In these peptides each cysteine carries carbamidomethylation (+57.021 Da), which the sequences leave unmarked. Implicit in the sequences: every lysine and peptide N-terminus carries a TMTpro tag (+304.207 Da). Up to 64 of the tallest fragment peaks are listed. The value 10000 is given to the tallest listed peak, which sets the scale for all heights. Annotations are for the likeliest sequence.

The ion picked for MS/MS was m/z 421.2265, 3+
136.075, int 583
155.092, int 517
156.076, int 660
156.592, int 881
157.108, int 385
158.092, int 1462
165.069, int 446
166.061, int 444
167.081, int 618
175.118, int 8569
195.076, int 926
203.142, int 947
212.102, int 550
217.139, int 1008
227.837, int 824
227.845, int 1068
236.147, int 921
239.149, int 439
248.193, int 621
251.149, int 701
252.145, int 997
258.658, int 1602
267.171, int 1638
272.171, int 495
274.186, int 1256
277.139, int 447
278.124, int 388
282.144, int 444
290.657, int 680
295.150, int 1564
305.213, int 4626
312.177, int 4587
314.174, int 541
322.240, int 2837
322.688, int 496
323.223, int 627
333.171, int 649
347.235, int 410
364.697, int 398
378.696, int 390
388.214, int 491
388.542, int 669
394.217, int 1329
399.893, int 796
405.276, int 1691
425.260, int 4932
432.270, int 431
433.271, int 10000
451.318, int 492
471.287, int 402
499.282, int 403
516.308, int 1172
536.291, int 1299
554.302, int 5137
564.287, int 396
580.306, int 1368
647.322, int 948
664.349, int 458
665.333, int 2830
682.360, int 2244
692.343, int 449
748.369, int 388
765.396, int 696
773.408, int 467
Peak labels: 156.59 -> y2++; 157.11 -> y1-H2O; 158.09 -> y1-NH3; 175.12 -> y1; 251.15 -> internal IH; 295.15 -> y2-NH3; 305.21 -> cleaved tag; 312.18 -> y2; 333.17 -> y5-NH3++; 399.89 -> parent-CH4SO+++; 405.28 -> a1; 425.26 -> y3; 433.27 -> b1; 516.31 -> b2-CH4SO; 536.29 -> y4-H2O; 554.30 -> y4; 580.31 -> b2; 664.35 -> y5-H2O; 665.33 -> y5-NH3; 682.36 -> y5; 765.40 -> y6-CH4SO; 773.41 -> b4-CH4SO
Matches:
- QM[Oxidation]QEIHR | 0.99
Theoretical neutral mass: 1260.6569 Da; Explained intensity: 65%; Bond coverage: 6 of 6; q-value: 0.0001; From protein: Kelch-like protein 11 (KLHL11, Q9NVR0); Position in protein: 687-693; Stretches of unproven order: none

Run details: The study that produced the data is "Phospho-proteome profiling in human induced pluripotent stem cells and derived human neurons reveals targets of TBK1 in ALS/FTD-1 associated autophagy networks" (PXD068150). Sample species: Homo sapiens. Conditions of this sample: method: TMTpro 18-plex, Orbitrap HCD MS2. Digest: trypsin. The spectra were recorded with HCD fragmentation.